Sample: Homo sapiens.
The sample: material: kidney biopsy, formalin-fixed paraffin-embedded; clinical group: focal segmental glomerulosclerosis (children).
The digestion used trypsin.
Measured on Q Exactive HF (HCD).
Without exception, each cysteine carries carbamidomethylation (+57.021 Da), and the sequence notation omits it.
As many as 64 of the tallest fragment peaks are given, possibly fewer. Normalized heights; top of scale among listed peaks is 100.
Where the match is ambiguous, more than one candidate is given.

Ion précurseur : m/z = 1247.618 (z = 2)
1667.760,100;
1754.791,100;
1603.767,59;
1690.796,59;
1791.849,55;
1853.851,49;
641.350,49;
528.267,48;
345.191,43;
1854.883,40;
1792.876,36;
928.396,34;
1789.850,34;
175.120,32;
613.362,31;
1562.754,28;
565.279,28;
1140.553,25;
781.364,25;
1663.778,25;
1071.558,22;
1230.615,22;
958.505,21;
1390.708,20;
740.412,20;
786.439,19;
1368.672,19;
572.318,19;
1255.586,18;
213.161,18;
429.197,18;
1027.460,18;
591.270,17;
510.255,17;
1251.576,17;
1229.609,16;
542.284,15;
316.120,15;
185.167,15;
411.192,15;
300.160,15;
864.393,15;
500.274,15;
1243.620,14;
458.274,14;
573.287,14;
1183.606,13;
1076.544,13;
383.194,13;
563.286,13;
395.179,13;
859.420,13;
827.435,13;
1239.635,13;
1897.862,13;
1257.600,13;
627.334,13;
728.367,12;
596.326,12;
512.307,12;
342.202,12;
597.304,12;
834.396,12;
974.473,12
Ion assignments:
  175.12 y1+
  185.17 a2+
  213.16 b2+
  342.20 b3+
  429.20 int EEGI
  500.27 a5+
  510.26 b5-H2O+
  528.27 b5+
  565.28 y5+
  613.36 a6+
  641.35 b6+
  740.41 b7+
  781.36 y7+
  827.44 b8+
  834.40 y15++
  864.39 y8-CH4SO+
  928.40 y8+
  1027.46 y9+
  1076.54 y10-CH4SO+
  1140.55 y10+
  1239.64 b12+
  1255.59 y11+
  1368.67 y12+
  1603.77 y15-CH4SO+
  1667.76 y15+
  1690.80 y16-CH4SO+
  1754.79 y16+
  1853.85 y17+
Candidate peptides:
1. LVEEGIVSPSDLDLVM[+15.9949]SEGLGM[+31.9898]R [85%]
PTMs: oxidation on M16 and dioxidation on M22
Calculated monoisotopic mass: 2493.1979 Da
Protein match: Lambda-crystallin homolog (CRYL1, Q9Y2S2)
Precursor neutral mass: 2493.221 Da
Residues the ladder does not order: L1-V2, E4-G5, P9-D11, S17-E18, G19-M22